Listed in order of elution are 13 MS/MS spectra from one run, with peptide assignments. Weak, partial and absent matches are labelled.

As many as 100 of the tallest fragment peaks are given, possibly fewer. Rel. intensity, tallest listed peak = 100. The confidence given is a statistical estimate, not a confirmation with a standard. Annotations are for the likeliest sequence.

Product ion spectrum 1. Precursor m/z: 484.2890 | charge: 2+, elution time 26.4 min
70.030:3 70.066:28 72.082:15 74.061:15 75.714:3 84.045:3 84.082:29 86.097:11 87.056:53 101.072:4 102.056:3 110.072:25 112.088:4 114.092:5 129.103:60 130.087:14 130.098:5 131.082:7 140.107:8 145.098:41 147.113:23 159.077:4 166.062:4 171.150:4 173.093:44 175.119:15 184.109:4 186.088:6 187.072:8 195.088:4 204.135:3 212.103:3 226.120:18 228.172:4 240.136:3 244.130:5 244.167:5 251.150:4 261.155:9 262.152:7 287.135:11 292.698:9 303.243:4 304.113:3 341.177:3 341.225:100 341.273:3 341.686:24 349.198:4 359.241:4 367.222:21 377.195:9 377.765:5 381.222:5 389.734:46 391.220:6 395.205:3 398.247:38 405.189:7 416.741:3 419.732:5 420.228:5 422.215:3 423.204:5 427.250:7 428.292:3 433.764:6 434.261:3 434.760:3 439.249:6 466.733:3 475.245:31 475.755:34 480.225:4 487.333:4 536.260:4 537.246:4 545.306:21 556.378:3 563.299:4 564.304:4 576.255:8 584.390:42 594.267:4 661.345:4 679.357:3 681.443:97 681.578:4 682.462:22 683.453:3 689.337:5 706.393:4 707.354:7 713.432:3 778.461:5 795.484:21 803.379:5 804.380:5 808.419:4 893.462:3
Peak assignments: 70.066: imm(P), 74.061: a1, 84.082: imm(K-NH3), 87.056: imm(N), 112.088: imm(R-NH3), 145.098: a2, 173.093: b2, 175.119: y1, 184.109: internal NP-CO, 186.088: internal AN, 212.103: internal NP, 287.135: b3, 292.698: y4 2+, 341.225: y5 2+, 359.241: y2, 389.734: y6-NH3 2+, 398.247: y6 2+, 433.764: y7 2+, 487.333: y3, 584.390: y4, 681.443: y5, 778.461: y6-NH3, 795.484: y6
Best match: TANPPKK[Propionyl]R
Conf.: 80%
Alternatives: TANPPK[Propionyl]KR (confidence 10%)
Protein match: Serine/threonine-protein phosphatase PP1-beta catalytic subunit (PPP1CB, P62140) | Measured neutral mass: 966.563 Da

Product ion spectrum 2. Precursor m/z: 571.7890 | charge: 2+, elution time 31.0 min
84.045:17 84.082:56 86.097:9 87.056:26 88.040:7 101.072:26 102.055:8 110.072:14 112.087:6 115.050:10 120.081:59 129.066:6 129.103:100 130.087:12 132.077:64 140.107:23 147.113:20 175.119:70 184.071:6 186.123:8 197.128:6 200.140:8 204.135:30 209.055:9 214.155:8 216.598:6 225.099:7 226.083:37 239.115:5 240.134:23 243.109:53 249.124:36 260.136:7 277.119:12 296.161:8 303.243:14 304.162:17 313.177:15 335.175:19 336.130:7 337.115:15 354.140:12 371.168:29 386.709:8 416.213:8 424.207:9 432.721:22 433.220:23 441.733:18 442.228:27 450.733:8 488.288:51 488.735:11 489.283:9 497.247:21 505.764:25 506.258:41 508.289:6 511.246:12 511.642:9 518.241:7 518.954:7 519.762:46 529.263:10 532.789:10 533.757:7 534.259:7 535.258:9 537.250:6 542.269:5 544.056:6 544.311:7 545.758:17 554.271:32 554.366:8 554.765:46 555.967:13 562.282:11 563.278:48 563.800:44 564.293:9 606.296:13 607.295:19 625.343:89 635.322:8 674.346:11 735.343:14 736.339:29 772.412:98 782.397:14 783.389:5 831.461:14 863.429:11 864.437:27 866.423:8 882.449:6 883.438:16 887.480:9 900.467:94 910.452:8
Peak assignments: 84.045: imm(E-H2O), 87.056: a1, 101.072: imm(Q), 102.055: imm(E), 110.072: imm(H), 112.087: imm(R-NH3), 120.081: imm(F), 175.119: y1, 225.099: b2-H2O, 226.083: b2-NH3, 243.109: b2, 304.162: y2, 313.177: y4 2+, 354.140: b3-NH3, 371.168: b3, 386.709: y5 2+, 441.733: y6-H2O 2+, 442.228: y6-NH3 2+, 488.288: y3, 505.764: y7-H2O 2+, 506.258: y7-NH3 2+, 518.241: b4, 563.278: precursor-NH3 2+, 625.343: y4, 772.412: y5, 883.438: y6-NH3, 900.467: y6
Best match: NQQFHK[Propionyl]ER
Conf.: 90%
Alternatives: nothing close
Error: +0.5 ppm | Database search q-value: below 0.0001 | Protein match: Non-POU domain-containing octamer-binding protein (NONO, Q15233) | Measured neutral mass: 1141.563 Da

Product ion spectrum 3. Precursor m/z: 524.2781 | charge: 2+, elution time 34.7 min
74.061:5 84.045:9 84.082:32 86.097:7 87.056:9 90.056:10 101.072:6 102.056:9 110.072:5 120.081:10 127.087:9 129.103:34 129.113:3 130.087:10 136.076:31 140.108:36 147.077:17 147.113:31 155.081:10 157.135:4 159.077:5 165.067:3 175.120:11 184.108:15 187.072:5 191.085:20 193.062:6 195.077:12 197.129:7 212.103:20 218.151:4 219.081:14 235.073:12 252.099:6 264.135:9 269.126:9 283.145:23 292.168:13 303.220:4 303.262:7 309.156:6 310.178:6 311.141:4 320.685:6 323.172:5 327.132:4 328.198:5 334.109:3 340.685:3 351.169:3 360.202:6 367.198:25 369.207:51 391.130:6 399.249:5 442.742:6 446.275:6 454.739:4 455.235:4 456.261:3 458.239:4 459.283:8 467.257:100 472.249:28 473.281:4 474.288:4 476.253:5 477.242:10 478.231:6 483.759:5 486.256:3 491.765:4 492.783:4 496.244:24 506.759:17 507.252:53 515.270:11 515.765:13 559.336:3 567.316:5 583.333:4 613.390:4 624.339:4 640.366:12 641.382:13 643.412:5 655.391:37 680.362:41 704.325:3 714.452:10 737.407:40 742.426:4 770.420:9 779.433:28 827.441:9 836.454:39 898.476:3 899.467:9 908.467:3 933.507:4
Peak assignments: 84.045: imm(E-H2O), 84.082: imm(K-NH3), 87.056: a1, 102.056: imm(E), 129.103: y1-H2O, 130.087: y1-NH3, 136.076: imm(Y), 147.113: y1, 184.108: a2, 195.077: b2-NH3, 212.103: b2, 252.099: b3-NH3, 269.126: b3, 292.168: y2-H2O, 310.178: y2, 340.685: y5 2+, 351.169: b4-NH3, 367.198: y3, 467.257: y8 2+, 478.231: y4-H2O, 496.244: y4, 515.270: precursor-H2O 2+, 515.765: precursor-NH3 2+, 567.316: internal PGVK[Propionyl]E, 624.339: internal PGVK[Propionyl]EG, 680.362: y5, 779.433: y6, 836.454: y7, 933.507: y8
Best match: NPGVK[Propionyl]EGYK
Conf.: 90%
Alternatives: nothing close
Error: +1.9 ppm | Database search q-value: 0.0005 | Protein match: Bifunctional phosphoribosylaminoimidazole carboxylase/phosphoribosylaminoimidazole succinocarboxamide synthetase (PAICS, P22234) | Measured neutral mass: 1046.542 Da

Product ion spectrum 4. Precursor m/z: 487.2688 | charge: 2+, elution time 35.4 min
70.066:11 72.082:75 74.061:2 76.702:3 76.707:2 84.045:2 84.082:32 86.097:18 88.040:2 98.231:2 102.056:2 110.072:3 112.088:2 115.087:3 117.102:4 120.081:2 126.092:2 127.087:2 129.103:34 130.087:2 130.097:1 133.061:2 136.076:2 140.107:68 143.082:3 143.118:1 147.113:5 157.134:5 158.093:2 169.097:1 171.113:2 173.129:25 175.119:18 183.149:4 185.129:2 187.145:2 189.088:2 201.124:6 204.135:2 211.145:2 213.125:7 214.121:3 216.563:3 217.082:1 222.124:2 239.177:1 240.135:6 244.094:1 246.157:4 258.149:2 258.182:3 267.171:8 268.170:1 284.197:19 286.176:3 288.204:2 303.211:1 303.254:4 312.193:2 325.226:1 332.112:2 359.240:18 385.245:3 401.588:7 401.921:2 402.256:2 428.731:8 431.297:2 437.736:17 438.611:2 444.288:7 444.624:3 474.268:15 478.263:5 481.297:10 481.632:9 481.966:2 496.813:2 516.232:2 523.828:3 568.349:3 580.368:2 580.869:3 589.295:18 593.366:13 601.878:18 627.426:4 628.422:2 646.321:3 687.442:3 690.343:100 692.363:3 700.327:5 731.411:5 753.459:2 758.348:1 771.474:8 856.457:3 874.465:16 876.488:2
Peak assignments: 72.082: imm(V), 74.061: imm(T), 86.097: imm(L/I), 88.040: imm(D), 112.088: imm(R-NH3), 157.134: internal IA-CO, 158.093: y1-NH3, 175.119: y1, 185.129: internal IA, 189.088: internal TD-CO, 217.082: internal TD, 246.157: y2, 258.182: internal K[Propionyl]T-CO, 267.171: b2-NH3, 284.197: b2, 286.176: internal K[Propionyl]T, 332.112: internal TDD, 359.240: y3, 385.245: b3, 428.731: y7-H2O 2+, 437.736: y7 2+, 474.268: y4, 478.263: precursor-H2O 2+, 516.232: internal K[Propionyl]TDD, 589.295: y5, 690.343: y6, 856.457: y7-H2O, 874.465: y7
Best match: VK[Propionyl]TDDIAR
Conf.: 90%
Alternatives: nothing close
Error: -1.0 ppm | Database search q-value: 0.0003 | Protein match: Protein FAM98B (FAM98B, Q52LJ0) | Measured neutral mass: 972.523 Da

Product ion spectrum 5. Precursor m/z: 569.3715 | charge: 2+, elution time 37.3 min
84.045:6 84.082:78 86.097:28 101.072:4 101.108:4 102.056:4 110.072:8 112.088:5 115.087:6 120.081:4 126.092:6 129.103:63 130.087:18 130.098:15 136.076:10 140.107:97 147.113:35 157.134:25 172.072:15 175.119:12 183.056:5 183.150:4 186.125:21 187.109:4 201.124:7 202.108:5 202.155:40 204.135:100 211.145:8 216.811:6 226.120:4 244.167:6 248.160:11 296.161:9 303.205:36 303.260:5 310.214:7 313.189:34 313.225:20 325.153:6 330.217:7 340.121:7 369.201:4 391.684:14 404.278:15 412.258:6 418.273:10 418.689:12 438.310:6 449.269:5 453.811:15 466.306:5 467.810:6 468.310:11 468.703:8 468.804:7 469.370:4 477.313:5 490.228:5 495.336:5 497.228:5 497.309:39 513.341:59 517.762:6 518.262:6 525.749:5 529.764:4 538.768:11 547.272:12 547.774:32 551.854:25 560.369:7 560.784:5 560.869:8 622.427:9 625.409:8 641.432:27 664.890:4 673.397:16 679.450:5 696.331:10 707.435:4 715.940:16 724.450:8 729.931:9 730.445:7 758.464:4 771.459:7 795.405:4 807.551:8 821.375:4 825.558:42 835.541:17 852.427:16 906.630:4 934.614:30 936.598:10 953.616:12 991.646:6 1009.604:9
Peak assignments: 84.045: imm(Q-NH3), 84.082: imm(K-NH3), 86.097: imm(L/I), 101.072: imm(Q), 101.108: imm(K), 129.103: y1-H2O, 130.087: y1-NH3, 147.113: y1, 157.134: a1, 186.125: y2-H2O, 187.109: y2-NH3, 204.135: y2, 296.161: b2-NH3, 303.205: y3, 310.214: internal PLV, 313.189: b2, 418.273: b6 2+, 438.310: internal KPLV, 467.810: b7 2+, 468.804: y8-NH3 2+, 477.313: y8 2+, 497.309: b3, 513.341: y5, 560.369: precursor-H2O 2+, 560.869: precursor-H2O 2+ isotope, 625.409: b4, 641.432: y6, 807.551: a6, 825.558: y7, 835.541: b6, 934.614: b7, 936.598: y8-NH3, 953.616: y8
Best match: K[Propionyl]QK[Propionyl]KPLVGK
Conf.: 85%
Alternatives: nothing close
Error: +0.3 ppm | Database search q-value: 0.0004 | Protein match: Large ribosomal subunit protein uL4 (RPL4, P36578) | Measured neutral mass: 1136.728 Da

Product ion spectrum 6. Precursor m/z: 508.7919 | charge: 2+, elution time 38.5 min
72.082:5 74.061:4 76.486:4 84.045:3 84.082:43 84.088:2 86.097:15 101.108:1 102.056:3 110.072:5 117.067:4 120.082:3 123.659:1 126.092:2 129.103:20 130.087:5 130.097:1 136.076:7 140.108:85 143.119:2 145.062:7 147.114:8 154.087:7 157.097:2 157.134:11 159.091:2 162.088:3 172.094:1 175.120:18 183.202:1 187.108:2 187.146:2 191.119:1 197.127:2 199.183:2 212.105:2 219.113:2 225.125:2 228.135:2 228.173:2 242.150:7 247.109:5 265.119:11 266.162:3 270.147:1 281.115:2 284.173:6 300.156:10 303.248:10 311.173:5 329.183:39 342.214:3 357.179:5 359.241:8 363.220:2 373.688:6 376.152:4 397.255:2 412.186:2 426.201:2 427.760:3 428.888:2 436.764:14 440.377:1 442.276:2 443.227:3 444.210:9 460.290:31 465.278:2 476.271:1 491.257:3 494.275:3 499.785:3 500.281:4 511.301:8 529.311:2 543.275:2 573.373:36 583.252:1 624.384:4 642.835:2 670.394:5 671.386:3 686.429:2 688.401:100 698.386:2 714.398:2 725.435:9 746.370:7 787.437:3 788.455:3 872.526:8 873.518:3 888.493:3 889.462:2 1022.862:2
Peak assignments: 74.061: imm(T), 86.097: imm(L/I), 117.067: a2, 145.062: b2, 175.120: y1, 242.150: internal GK[Propionyl], 270.147: b5-H2O 2+, 300.156: internal K[Propionyl]D, 311.173: b3-H2O, 329.183: b3, 342.214: y2-NH3, 357.179: internal GK[Propionyl]D, 359.241: y2, 426.201: b4-H2O, 427.760: y6-H2O 2+, 436.764: y6 2+, 442.276: y3-H2O, 444.210: b4, 460.290: y3, 465.278: y7 2+, 499.785: precursor-H2O 2+, 500.281: precursor-NH3 2+, 573.373: y4, 670.394: y5-H2O, 688.401: y5, 872.526: y6
Best match: SGK[Propionyl]DLTK[Propionyl]R
Conf.: 90%
Alternatives: nothing close
Error: +3.0 ppm | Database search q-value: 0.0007 | Protein match: Protein SET (SET, Q01105) | Measured neutral mass: 1015.569 Da

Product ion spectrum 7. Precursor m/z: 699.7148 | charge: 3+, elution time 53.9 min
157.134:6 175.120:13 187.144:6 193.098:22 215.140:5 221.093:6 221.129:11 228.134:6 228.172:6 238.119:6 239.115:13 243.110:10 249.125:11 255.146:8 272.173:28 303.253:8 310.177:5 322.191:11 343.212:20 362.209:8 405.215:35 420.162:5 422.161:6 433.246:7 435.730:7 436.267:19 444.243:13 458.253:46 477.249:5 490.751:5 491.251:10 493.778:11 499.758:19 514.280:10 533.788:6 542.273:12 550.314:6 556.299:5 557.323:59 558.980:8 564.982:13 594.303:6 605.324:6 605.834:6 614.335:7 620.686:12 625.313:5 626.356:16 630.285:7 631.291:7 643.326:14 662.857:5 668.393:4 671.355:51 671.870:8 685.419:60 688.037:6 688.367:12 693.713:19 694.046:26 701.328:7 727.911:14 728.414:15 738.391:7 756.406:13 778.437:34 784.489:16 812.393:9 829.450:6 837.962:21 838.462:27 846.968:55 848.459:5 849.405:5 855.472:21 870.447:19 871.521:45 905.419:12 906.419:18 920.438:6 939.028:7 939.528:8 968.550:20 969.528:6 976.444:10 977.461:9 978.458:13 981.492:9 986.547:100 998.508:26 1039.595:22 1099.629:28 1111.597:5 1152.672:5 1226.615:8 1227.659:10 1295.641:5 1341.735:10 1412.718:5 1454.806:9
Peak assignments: 175.120: y1, 187.144: internal TL-CO, 193.098: a2, 215.140: internal TL, 221.093: b2, 228.134: internal LN, 228.172: internal VK, 239.115: internal HT, 243.110: internal NQ, 255.146: y2-NH3, 272.173: y2, 322.191: internal K[Propionyl]H, 343.212: y5 2+, 405.215: b3, 435.730: b7 2+, 436.267: y7 2+, 458.253: y3, 490.751: b8-H2O 2+, 491.251: b8-NH3 2+, 493.778: y8 2+, 499.758: b8 2+, 514.280: a4, 542.273: b4, 550.314: y9 2+, 556.299: b9 2+, 557.323: y4, 564.982: y14 3+, 605.834: y10-NH3 2+, 625.313: b5-H2O, 626.356: y15 3+, 643.326: b5, 662.857: y11-NH3 2+, 668.393: y5-NH3, 685.419: y5, 693.713: precursor-H2O 3+, 694.046: precursor-NH3 3+, 727.911: y12 2+, 728.414: a6, 738.391: b6-H2O, 756.406: b6, 778.437: y13 2+, 784.489: y6, 837.962: y14-H2O 2+, 838.462: y14-NH3 2+, 846.968: y14 2+, 870.447: b7, 871.521: y7, 939.028: y15 2+, 939.528: y15 2+ isotope, 969.528: y8-NH3, 981.492: b8-NH3, 986.547: y8, 998.508: b8, 1099.629: y9, 1111.597: b9, 1226.615: b10, 1295.641: b11-H2O, 1341.735: y11, 1412.718: b12, 1454.806: y12
Best match: GYK[Propionyl]HTLNQIDSVKVWPR
Conf.: 90%
Alternatives: nothing close
Error: +2.8 ppm | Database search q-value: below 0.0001 | Protein match: Alpha-2-HS-glycoprotein (AHSG, P12763) | Measured neutral mass: 2096.123 Da

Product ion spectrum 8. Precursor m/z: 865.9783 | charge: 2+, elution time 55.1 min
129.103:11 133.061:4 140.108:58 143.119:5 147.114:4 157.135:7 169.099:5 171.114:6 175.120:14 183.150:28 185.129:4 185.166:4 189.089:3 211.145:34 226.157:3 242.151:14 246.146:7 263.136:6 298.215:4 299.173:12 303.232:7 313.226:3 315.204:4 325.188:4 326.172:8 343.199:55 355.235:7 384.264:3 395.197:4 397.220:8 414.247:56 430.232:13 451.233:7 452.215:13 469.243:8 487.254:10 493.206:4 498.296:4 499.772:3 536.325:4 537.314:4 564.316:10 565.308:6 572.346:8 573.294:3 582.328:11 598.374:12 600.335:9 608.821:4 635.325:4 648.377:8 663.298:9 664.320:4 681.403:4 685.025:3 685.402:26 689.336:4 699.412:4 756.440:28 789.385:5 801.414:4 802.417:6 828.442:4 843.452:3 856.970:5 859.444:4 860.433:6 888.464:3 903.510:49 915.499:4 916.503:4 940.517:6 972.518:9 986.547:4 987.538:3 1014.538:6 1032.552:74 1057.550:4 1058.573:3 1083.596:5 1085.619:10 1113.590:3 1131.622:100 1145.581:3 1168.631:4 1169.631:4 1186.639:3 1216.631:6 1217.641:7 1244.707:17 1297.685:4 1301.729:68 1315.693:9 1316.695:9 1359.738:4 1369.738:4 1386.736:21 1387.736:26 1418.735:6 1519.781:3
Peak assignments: 143.119: internal GI-CO, 169.099: internal PA, 171.114: internal GI, 175.120: y1, 189.089: b2, 242.151: internal GK[Propionyl], 299.173: internal GK[Propionyl]G, 325.188: internal TGK[Propionyl]-H2O, 343.199: internal TGK[Propionyl], 355.235: internal K[Propionyl]GI, 397.220: y4-NH3, 414.247: y4, 430.232: b4, 469.243: b5-H2O, 487.254: b5, 572.346: a6, 582.328: b6-H2O, 598.374: y5, 600.335: b6, 681.403: b7-H2O, 685.402: y6, 699.412: b7, 756.440: y7, 856.970: precursor-H2O 2+, 903.510: y8, 1014.538: y9-H2O, 1032.552: y9, 1131.622: y10, 1244.707: y11, 1301.729: y12
Best match: STGK[Propionyl]GIVEFASK[Propionyl]PAAR
Conf.: 90%
Alternatives: nothing close
Error: +3.3 ppm | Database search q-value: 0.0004 | Protein match: Splicing factor, proline- and glutamine-rich (SFPQ, P23246) | Measured neutral mass: 1729.942 Da

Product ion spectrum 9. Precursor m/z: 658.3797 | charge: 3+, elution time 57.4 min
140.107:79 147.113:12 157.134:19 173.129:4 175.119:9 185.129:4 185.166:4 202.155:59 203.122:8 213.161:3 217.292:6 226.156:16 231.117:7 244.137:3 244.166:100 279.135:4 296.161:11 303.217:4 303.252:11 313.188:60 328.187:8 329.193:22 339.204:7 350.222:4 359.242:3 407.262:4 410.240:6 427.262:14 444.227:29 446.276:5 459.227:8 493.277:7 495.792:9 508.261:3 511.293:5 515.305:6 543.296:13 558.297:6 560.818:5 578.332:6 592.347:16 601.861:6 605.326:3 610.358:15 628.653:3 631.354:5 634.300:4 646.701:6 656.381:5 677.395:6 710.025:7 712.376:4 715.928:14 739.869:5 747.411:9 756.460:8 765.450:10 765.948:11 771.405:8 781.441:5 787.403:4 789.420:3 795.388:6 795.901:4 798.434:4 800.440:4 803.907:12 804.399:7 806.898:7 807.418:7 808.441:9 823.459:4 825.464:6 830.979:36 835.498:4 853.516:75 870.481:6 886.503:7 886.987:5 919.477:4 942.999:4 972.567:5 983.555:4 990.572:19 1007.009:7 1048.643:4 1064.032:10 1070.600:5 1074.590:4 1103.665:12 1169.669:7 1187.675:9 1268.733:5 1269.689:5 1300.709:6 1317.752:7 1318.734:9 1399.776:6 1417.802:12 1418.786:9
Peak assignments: 147.113: y1, 157.134: a1, 185.166: internal VI-CO, 203.122: internal MV-CO, 213.161: internal VI, 226.156: y2-H2O, 231.117: internal MV, 244.166: y2, 296.161: b2-NH3, 313.188: b2, 328.187: internal VID, 339.204: internal PGK[Propionyl], 350.222: y6 2+, 410.240: internal PGK[Propionyl]A, 427.262: y8 2+, 444.227: b3, 459.227: internal MVID, 495.792: y9 2+, 515.305: a4, 543.296: b4, 560.818: b9 2+, 601.861: y11 2+, 610.358: internal PGK[Propionyl]ATV, 656.381: b5, 715.928: y13 2+, 756.460: y7, 765.450: y14 2+, 765.948: y14 2+ isotope, 771.405: b6, 830.979: y15 2+, 835.498: y8-H2O, 853.516: y8, 870.481: b7, 886.503: y16-NH3 2+, 972.567: y9-H2O, 983.555: b8, 990.572: y9, 1103.665: y10, 1300.709: y12-NH3, 1317.752: y12
Best match: K[Propionyl]QMVIDVLHPGK[Propionyl]ATVPK
Conf.: 90%
Alternatives: nothing close
Error: -0.3 ppm | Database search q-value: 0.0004 | Protein match: Small ribosomal subunit protein eS24 (RPS24, P62847) | Measured neutral mass: 1972.117 Da

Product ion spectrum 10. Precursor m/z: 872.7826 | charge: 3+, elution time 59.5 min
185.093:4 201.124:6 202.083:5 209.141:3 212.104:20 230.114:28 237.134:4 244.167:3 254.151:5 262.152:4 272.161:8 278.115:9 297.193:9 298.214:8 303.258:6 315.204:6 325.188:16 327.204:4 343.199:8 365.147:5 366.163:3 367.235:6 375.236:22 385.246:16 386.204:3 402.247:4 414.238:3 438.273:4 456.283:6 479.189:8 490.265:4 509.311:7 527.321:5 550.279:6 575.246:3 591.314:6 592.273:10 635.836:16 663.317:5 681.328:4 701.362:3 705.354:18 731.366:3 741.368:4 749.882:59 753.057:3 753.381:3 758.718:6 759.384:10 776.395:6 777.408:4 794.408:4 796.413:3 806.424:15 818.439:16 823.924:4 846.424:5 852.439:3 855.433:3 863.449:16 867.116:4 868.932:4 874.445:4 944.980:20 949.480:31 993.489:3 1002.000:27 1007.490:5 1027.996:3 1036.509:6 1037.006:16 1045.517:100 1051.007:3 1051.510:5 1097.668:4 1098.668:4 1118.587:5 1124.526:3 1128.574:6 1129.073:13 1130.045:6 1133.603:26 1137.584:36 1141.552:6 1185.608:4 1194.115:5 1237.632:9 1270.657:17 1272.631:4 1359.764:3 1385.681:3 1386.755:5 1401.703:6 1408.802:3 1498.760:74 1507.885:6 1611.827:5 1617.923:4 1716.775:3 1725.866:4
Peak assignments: 201.124: internal SL, 202.083: internal SN, 212.104: b3-H2O, 230.114: b3, 244.167: internal K[Propionyl]S-CO, 254.151: internal K[Propionyl]S-H2O, 262.152: y2, 272.161: internal K[Propionyl]S, 278.115: internal NY, 298.214: internal LK[Propionyl], 315.204: a4, 325.188: b4-H2O, 343.199: b4, 365.147: internal SNY, 366.163: internal PMH, 367.235: internal SLK[Propionyl]-H2O, 375.236: y3, 385.246: internal SLK[Propionyl], 386.204: internal K[Propionyl]SN, 456.283: internal ASLK[Propionyl], 479.189: internal SNYN, 490.265: y4, 509.311: b5-H2O, 527.321: b5, 550.279: internal PMHK[Propionyl], 591.314: y5, 635.836: y10 2+, 681.328: internal PMHK[Propionyl]M, 701.362: y11 2+, 705.354: y6, 741.368: y12-NH3 2+, 749.882: y12 2+, 794.408: internal PMHK[Propionyl]MI, 796.413: y19 3+, 806.424: y13 2+, 818.439: y7, 863.449: y14 2+, 867.116: precursor-NH3 3+, 944.980: y15 2+, 949.480: y8, 993.489: y16-NH3 2+, 1002.000: y16 2+, 1036.509: y17-H2O 2+, 1037.006: y17-NH3 2+, 1045.517: y17 2+, 1118.587: b10, 1128.574: y18-H2O 2+, 1129.073: y18-NH3 2+, 1133.603: y9, 1137.584: y18 2+, 1185.608: y19-NH3 2+, 1194.115: y19 2+, 1237.632: y20 2+, 1270.657: y10, 1401.703: y11, 1498.760: y12, 1611.827: y13, 1725.866: y14
Best match: AASLK[Propionyl]SNYNLPMHK[Propionyl]MINTDLSR
Conf.: 90%
Alternatives: nothing close
Error: +2.3 ppm | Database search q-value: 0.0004 | Protein match: Large ribosomal subunit protein uL4 (RPL4, P36578) | Measured neutral mass: 2615.326 Da

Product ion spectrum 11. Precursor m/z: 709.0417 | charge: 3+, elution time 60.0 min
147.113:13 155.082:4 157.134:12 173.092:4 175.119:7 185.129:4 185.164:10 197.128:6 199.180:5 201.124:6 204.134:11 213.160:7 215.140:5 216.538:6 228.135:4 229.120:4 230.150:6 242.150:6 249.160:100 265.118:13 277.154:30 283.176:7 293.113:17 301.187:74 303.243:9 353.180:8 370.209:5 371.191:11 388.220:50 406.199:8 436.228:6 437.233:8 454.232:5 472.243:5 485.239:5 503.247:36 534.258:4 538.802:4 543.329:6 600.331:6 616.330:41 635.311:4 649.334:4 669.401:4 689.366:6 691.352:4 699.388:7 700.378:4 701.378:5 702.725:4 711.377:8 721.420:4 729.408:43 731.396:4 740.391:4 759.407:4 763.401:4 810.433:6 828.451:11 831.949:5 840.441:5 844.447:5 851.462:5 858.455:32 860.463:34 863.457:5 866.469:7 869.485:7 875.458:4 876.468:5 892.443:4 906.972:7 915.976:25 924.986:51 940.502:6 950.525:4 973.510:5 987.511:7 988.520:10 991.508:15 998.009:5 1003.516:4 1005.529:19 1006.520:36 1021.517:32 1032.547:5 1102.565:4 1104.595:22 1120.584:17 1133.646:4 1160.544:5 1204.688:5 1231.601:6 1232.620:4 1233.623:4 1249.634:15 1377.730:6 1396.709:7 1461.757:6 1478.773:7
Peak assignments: 147.113: y1, 155.082: internal PG, 201.124: internal EV-CO, 204.134: y2, 229.120: internal EV, 230.150: internal TK, 242.150: internal GK[Propionyl], 249.160: a2, 265.118: internal YE-CO, 277.154: b2, 283.176: y3-H2O, 293.113: internal YE, 301.187: y3, 370.209: y4-H2O, 371.191: y4-NH3, 388.220: y4, 406.199: b3, 472.243: internal EGK[Propionyl]T, 485.239: y5-H2O, 503.247: y5, 534.258: internal YEGK[Propionyl], 616.330: y6, 689.366: y12 2+, 729.408: y7, 831.949: y14 2+, 840.441: y8-H2O, 851.462: y15-H2O 2+, 858.455: y8, 860.463: y15 2+, 915.976: y16-H2O 2+, 924.986: y16 2+, 987.511: b8-H2O, 998.009: y17-NH3 2+, 1003.516: y9-H2O, 1005.529: b8, 1006.520: y17 2+, 1021.517: y9, 1102.565: y10-H2O, 1104.595: b9, 1120.584: y10, 1232.620: y11-NH3, 1233.623: y11-NH3 isotope, 1249.634: y11, 1377.730: y12, 1396.709: b11, 1461.757: y13-NH3, 1478.773: y13
Best match: LYEGK[Propionyl]TKEVYELLDSPGK
Conf.: 90%
Alternatives: nothing close
Error: +2.0 ppm | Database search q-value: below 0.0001 | Protein match: Bifunctional phosphoribosylaminoimidazole carboxylase/phosphoribosylaminoimidazole succinocarboxamide synthetase (PAICS, P22234) | Measured neutral mass: 2124.103 Da

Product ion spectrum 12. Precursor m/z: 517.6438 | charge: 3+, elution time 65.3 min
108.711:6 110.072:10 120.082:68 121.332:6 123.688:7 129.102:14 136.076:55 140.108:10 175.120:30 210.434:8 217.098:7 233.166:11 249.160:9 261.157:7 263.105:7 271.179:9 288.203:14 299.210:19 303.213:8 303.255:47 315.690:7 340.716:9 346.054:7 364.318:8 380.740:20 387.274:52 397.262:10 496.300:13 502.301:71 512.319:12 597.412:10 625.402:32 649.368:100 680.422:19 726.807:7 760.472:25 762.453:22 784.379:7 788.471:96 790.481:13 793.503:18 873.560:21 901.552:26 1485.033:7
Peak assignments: 120.082: imm(F), 136.076: imm(Y), 175.120: y1, 263.105: internal FD, 271.179: y2-NH3, 288.203: y2, 387.274: y3, 502.301: y4, 512.319: b4, 597.412: a5, 625.402: b5, 649.368: y5, 760.472: a6, 762.453: y6, 788.471: b6, 873.560: a7, 901.552: b7
Best match: LLRELYLFDVLR via the M+1 peak
Conf.: 99%
Alternatives: nothing close
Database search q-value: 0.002 | Protein match: Asparagine synthetase [glutamine-hydrolyzing] (ASNS, P08243) | Measured neutral mass: 1549.910 Da (M+1 peak)

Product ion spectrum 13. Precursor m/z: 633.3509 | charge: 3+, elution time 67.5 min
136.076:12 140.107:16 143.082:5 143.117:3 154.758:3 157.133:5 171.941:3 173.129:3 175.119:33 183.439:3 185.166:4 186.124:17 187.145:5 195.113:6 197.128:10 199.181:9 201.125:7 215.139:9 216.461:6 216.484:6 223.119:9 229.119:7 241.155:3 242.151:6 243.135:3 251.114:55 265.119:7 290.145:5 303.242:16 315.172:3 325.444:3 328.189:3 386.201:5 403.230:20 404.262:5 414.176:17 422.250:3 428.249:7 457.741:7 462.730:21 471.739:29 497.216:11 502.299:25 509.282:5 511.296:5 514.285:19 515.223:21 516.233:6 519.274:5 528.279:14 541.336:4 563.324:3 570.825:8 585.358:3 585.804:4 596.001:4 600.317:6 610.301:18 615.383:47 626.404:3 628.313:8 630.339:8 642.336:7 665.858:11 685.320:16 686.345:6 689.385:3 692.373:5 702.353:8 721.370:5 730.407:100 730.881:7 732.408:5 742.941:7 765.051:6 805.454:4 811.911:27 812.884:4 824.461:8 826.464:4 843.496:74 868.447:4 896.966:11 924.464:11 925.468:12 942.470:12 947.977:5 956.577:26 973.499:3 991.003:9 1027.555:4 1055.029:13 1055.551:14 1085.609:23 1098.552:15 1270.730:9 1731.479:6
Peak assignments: no assignments
Best match: no confident match
Measured neutral mass: 1897.031 Da

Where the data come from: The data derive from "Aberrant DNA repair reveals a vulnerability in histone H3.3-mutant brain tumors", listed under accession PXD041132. Sample organism: Homo sapiens. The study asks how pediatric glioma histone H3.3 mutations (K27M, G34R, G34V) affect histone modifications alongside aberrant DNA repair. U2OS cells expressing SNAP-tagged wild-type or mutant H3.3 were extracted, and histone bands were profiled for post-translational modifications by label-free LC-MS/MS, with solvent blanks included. Experimental condition: strain: U2OS; material: cells (histone gel bands from total extract). The peptides come from proteins digested with trypsin. Mass spectrometer Q Exactive HF, fragmentation HCD.